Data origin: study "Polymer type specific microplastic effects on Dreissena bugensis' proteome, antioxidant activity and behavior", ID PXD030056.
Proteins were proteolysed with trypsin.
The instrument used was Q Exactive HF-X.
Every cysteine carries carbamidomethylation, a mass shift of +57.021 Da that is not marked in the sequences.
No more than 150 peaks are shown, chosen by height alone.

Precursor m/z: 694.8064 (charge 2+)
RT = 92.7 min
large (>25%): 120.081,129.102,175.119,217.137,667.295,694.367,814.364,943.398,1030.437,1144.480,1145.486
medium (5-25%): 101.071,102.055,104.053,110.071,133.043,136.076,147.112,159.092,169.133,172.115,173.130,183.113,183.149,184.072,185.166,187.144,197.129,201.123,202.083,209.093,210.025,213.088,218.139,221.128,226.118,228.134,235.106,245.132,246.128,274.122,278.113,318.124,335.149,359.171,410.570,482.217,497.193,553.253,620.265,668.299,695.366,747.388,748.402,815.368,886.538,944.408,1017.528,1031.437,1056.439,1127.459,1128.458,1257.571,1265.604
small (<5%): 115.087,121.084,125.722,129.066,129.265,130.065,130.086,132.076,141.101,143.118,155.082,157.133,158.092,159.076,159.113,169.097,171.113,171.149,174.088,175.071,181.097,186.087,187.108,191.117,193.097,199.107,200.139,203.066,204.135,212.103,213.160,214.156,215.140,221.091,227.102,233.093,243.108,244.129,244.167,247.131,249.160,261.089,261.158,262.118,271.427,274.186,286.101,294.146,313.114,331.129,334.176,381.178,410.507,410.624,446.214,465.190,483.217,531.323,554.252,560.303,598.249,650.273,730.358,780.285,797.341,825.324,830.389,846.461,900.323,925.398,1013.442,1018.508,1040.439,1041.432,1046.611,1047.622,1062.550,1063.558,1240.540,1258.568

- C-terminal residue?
  R, that is, arginine.

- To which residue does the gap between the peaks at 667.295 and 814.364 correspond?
  With a residue mass of 147.068, phenylalanine (F) matches the gap of 147.069.

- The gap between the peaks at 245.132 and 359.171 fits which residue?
  The step is 114.039; asparagine (N) has residue mass 114.043 and matches it.

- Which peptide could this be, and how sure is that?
  1. MLNSEFNAFCR (confidence 99%)

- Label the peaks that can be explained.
  y_1	175.119
y_2	335.149
y_3	482.217
y_4	553.253
y_5	667.295
y_6	814.364
y_7	943.398
y_8	1030.437
y_9	1144.480
y_10	1257.571
b_2	245.132
b_3	359.171
y_1-NH3	158.092
y_2-NH3	318.124
y_3-NH3	465.190
y_5-NH3	650.273
y_6-NH3	797.341
y_7-H2O	925.398
y_9-NH3	1127.459
y_10-NH3	1240.540
a_2	217.137
NS-CO internal	174.088
NS-H2O internal	184.072
NA internal	186.087
LN-CO internal	200.139
NS internal	202.083
LN internal	228.134
FN internal	262.118
immonium E	102.055
immonium M	104.053
immonium F	120.081
immonium C(cam)	133.043
immonium F isotope	121.084
a_2 isotope	218.139
y_3 isotope	483.217
y_4 isotope	554.252
y_5 isotope	668.299
y_6 isotope	815.368
y_7 isotope	944.408
y_8 isotope	1031.437
y_9-NH3 isotope	1128.458
y_9 isotope	1145.486
y_10 isotope	1258.568

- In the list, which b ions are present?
  b2 and b3.

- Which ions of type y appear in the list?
  y1, y2, y3, y4, y5, y6, y7, y8, y9 and y10.

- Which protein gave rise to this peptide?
  GST C-terminal domain-containing protein (DPMN_078483, A0A9D3YMB9, Dreissena polymorpha), residues 141 to 151; number of other genes with the same peptide: 1.

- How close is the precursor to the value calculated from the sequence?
  Against the calculated m/z of 694.8079, the error is -2.2 ppm.